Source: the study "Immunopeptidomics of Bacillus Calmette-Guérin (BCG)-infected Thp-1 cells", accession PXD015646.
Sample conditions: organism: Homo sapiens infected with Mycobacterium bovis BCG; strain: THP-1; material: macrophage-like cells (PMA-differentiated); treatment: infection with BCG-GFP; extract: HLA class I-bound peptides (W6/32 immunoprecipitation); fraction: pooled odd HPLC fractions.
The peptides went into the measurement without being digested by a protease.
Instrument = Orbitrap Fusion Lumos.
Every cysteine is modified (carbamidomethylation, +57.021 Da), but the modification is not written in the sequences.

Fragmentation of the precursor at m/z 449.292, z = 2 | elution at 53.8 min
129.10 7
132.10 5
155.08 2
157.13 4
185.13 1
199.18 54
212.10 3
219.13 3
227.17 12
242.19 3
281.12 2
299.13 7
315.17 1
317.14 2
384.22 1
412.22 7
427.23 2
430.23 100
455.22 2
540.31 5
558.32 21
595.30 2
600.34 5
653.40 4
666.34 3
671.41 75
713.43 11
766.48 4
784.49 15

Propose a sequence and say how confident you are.
LILKPGGSL, probability 0.99

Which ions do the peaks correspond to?
132.10 (y_1), 219.13 (y_2), 430.23 (y_5), 558.32 (y_6), 671.41 (y_7), 784.49 (y_8), 227.17 (b_2), 766.48 (b_8), 315.17 (y_4-H2O), 412.22 (y_5-H2O), 540.31 (y_6-H2O), 653.40 (y_7-H2O), 199.18 (a_2), 155.08 (PG internal), 212.10 (PGG internal), 242.19 (LK internal), 299.13 (PGGS internal)

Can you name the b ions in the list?
b2 and b8.

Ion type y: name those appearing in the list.
y1, y2, y5, y6, y7 and y8.

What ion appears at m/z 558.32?
At m/z 558.32: y_6, corresponding to the last 6 residues (KPGGSL), charge 1+.